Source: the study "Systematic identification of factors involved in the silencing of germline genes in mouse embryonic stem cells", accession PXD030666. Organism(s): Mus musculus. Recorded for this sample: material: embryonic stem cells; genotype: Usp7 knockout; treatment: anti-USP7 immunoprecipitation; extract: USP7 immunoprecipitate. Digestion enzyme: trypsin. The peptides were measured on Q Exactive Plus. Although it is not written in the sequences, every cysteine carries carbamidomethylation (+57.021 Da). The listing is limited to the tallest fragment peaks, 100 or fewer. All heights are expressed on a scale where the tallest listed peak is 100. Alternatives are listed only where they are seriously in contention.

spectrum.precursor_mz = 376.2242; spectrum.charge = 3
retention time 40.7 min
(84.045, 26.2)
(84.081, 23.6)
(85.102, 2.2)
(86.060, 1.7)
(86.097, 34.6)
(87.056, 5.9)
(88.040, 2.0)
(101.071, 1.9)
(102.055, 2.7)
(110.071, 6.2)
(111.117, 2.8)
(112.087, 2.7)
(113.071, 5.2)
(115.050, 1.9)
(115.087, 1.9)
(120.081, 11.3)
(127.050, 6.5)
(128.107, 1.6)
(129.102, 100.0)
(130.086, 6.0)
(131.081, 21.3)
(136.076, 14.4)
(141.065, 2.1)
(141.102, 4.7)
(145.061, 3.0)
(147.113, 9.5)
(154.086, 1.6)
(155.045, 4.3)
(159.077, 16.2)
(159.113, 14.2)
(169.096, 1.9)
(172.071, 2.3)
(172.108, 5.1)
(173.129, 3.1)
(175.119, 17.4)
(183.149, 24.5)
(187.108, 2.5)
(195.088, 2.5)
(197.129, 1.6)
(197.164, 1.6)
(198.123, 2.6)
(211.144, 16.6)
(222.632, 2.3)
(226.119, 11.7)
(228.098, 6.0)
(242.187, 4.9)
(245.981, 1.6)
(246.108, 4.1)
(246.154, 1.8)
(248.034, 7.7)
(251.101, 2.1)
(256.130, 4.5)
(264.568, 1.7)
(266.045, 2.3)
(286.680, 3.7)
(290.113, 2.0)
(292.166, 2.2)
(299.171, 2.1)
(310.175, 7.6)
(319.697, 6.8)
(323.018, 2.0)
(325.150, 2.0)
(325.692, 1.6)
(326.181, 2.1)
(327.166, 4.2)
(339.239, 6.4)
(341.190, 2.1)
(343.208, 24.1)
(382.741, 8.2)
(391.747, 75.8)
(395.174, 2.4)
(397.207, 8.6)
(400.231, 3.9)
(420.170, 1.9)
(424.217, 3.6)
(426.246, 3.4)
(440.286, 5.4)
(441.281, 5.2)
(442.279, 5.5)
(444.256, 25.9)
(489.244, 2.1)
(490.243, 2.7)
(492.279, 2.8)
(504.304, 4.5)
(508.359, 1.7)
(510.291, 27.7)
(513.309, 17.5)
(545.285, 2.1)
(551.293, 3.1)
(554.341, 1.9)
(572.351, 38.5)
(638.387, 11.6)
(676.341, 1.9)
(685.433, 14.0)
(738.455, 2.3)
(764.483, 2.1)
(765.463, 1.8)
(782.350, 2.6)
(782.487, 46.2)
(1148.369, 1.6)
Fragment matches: 84.081 [imm(K-NH3)] | 86.097 [imm(L/I)] | 112.087 [imm(R-NH3)] | 127.050 [internal-GS-H2O] | 131.081 [a2] | 141.065 [b2-H2O] | 141.102 [internal-PA-CO] | 145.061 [internal-GS] | 159.077 [b2] | 159.113 [internal-SV-CO] | 169.096 [internal-PA] | 172.108 [y3(2+)] | 175.119 [y1] | 183.149 [internal-PL-CO] | 187.108 [internal-SV] | 197.129 [internal-VP] | 211.144 [internal-PL] | 222.632 [y4(2+)] | 228.098 [b3-H2O] | 242.187 [internal-LK] | 246.108 [b3] | 246.154 [y2] | 286.680 [y5(2+)] | 326.181 [y3-NH3] | 327.166 [b4-H2O] | 339.239 [internal-PLK] | 343.208 [y3] | 382.741 [y7-H2O(2+)] | 391.747 [y7(2+)] | 424.217 [b5-H2O] | 426.246 [y4-H2O] | 440.286 [internal-PLKT] | 441.281 [y8(2+)] | 444.256 [y4] | 504.304 [y10-H2O(2+)] | 513.309 [y10(2+)] | 554.341 [y5-H2O] | 572.351 [y5] | 685.433 [y6] | 764.483 [y7-H2O] | 765.463 [y7-NH3] | 782.487 [y7]
Suggested sequence: TGSVPLKTPAR, probability 99%
Mods: none; Theoretical neutral mass: 1125.6506 Da; Precursor error: +0.1 ppm; Matched intensity: 58%; Bond coverage: 10 of 10; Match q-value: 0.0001; Protein: Nuclear valosin-containing protein-like (Nvl, Q9DBY8); Location: 156-166